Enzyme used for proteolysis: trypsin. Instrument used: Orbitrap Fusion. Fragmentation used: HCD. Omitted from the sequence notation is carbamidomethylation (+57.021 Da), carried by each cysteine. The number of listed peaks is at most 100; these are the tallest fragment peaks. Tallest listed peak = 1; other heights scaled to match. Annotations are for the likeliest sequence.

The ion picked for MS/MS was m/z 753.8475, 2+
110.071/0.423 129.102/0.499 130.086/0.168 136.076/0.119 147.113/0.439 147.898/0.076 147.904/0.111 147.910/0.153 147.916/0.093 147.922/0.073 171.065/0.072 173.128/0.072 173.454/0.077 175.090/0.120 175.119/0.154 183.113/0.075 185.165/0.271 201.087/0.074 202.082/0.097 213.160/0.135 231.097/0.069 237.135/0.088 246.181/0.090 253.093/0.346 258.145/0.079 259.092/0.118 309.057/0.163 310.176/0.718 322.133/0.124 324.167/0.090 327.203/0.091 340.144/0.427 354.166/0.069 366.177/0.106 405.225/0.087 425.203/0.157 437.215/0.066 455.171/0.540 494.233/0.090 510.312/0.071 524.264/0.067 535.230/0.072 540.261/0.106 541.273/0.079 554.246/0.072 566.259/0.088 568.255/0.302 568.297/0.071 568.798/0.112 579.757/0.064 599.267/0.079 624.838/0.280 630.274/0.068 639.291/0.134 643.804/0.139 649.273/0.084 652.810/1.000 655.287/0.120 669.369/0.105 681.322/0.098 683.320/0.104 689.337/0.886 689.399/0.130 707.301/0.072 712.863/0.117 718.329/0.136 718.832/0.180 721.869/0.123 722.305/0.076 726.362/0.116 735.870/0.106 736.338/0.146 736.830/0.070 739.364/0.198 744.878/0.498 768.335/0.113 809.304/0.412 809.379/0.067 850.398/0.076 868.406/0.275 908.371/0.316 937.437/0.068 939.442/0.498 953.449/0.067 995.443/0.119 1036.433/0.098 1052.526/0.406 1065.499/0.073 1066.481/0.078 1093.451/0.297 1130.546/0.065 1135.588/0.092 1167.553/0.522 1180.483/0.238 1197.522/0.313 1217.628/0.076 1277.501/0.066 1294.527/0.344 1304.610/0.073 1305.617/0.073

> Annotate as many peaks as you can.
652.810: y11++, 310.176: y2, 455.171: b4, 1167.553: y10, 129.102: y1-H2O, 939.442: y8, 147.113: y1, 340.144: b3, 110.071: imm. H, 1052.526: y9, 253.093: int. HD, 1197.522: b11, 568.255: b5, 868.406: y7, 1180.483: b11-NH3, 739.364: y6, 718.832: y12++ 13C, 130.086: y1-NH3, 425.203: y3, 643.804: y11-H2O++, 718.329: y12++, 639.291: b6, 322.133: b3-H2O, 175.090: a2, 136.076: imm. Y, 768.335: b7, 366.177: int. HDI, 540.261: a5, 258.145: int. KE, 599.267: b11++, 850.398: y7-H2O, 201.087: int. AE, 1305.617: y11 13C, 1304.610: y11, 554.246: y4, 953.449: b9, 437.215: int. HDIA

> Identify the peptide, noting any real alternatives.
AMHDIAEGKEDYK
Confidence: 99%
Lower-ranked matches: -